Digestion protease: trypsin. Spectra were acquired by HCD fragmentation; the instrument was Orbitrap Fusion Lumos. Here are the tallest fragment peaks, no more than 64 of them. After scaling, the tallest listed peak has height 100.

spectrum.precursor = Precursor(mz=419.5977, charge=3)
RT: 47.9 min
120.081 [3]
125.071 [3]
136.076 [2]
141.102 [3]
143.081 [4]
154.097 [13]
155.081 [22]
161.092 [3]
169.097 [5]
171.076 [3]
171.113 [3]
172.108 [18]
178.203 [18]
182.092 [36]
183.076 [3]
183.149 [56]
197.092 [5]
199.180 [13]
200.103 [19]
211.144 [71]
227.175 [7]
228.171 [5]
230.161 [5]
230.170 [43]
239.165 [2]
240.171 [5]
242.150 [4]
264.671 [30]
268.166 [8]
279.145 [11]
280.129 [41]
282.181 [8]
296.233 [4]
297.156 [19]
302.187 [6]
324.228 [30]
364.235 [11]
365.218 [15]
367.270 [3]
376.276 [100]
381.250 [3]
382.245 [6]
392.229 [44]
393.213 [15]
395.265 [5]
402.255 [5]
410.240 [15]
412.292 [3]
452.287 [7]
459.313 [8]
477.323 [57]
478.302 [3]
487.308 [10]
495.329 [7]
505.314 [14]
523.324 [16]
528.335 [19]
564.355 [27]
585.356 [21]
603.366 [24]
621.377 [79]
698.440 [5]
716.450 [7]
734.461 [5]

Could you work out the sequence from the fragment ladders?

Precursor neutral mass is 1255.771 Da (m/z 419.5977, charge state 3+).

Here is the y series, read from the C-terminus and starting from water plus a proton (19.018):
y1 376.276: +357.258 = K(+229.16)
y2 477.323: +101.047 = T
y3 564.355: +87.032 = S
y4 621.377: +57.022 = G
y5 734.461: +113.084 = L/I
The gap from the last y ion to the whole peptide (MH+) is 522.32, which corresponds to a gap that this step does not resolve

Take a proton (1.007) as the start and read the b series from the N-terminus:
b2 200.103: +199.096 = maybe A + Q; order not shown
b3 297.156: +97.053 = P
b4 410.240: +113.084 = L/I
b5 523.324: +113.084 = L/I

Putting the steps together: {199.096}PLLLGSTK[TMT6plex]. This is not a full sequence. L = Leu or Ile.

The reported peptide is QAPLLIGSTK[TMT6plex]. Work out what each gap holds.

Gap 199.096 -> QA (199.096)
The peptide's calculated mass is 1255.770 Da.

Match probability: 0.99
Marked peaks: 141.10 AP-CO internal, 169.10 AP internal, 171.11 IG internal, 172.11 a2, 182.09 b2-H2O, 183.08 b2-NH3, 183.15 PL-CO internal, 199.18 LL-CO internal, 200.10 b2, 211.14 PL internal, 227.18 LL internal, 230.16 y2-H2O²⁺, 230.17 cleaved tag, 239.17 y2²⁺, 279.15 b3-H2O, 280.13 b3-NH3, 282.18 APL internal, 297.16 b3, 302.19 y4-H2O²⁺, 324.23 PLL internal, 376.28 y1, 382.25 a4, 392.23 b4-H2O, 393.21 b4-NH3, 395.27 APLL internal, 410.24 b4, 459.31 y2-H2O, 477.32 y2, 495.33 a5, 505.31 b5-H2O, 523.32 b5, 564.36 y3, 603.37 y4-H2O, 621.38 y4, 716.45 y5-H2O, 734.46 y5